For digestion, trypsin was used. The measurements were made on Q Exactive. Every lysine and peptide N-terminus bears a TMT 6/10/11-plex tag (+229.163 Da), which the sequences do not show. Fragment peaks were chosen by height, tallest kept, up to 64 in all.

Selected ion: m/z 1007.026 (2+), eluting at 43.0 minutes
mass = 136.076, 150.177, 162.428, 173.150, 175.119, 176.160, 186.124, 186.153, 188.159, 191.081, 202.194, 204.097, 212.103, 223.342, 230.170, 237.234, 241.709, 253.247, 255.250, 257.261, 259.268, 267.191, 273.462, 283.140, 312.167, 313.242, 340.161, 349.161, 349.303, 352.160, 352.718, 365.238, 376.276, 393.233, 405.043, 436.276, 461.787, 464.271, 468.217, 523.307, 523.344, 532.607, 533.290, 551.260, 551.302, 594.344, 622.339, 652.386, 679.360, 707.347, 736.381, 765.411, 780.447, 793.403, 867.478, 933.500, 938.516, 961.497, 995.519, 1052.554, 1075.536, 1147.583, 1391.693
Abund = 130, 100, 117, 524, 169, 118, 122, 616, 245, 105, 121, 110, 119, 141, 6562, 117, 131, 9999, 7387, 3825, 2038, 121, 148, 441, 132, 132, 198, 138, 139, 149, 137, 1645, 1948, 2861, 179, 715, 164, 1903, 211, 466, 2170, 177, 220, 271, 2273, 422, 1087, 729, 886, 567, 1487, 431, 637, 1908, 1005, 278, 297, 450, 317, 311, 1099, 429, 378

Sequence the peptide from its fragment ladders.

The 2+ precursor ion, m/z 1007.026, has neutral mass 2012.037 Da.

Series: y; read from: C-terminus; start: water plus a proton (19.018):
y1 376.276: +357.258 = K(+229.16)
y2 523.344: +147.068 = F
y3 652.386: +129.042 = E
y4 780.447: +128.061 = Q
y5 867.478: +87.031 = S
y6 938.516: +71.038 = A
y7 1052.554: +114.038 = N
Subtract the last y ion from the whole peptide (MH+): 960.49 = an unread stretch

The b series goes from the N-terminus, and its starting value is a proton (1.007):
b1 393.233: +392.226 = Y with the terminal +229.16
b2 464.271: +71.038 = A
b3 551.302: +87.031 = S
b4 622.339: +71.037 = A
b5 679.360: +57.021 = G
b6 736.381: +57.021 = G
b7 793.403: +57.022 = G
b9 961.497: +168.094 = a gap that fits A + P (order open)
b10 1075.536: +114.039 = N

Together the steps give YASAGGG[168.094 Da]NASQEFK, with each open stretch written as its mass.

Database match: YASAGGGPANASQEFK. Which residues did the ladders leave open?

- PA: calculated 168.090, observed 168.094
Whole peptide: calculated 2012.037 Da, measured 2012.037.

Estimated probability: 0.99
Fragment annotation: {"y1": 376.28, "y2": 523.34, "y3": 652.39, "y4": 780.45, "y5": 867.48, "y6": 938.52, "y7": 1052.55, "b1": 393.23, "b2": 464.27, "b3": 551.30, "b4": 622.34, "b5": 679.36, "b6": 736.38, "b7": 793.40, "b9": 961.50, "b10": 1075.54, "b3-H2O": 533.29, "a1": 365.24, "a2": 436.28, "a3": 523.31, "a4": 594.34, "a7": 765.41, "a9": 933.50, "internal GGP": 212.10, "internal PAN": 283.14, "internal GPAN": 340.16, "imm. Y": 136.08, "intact tag": 230.17}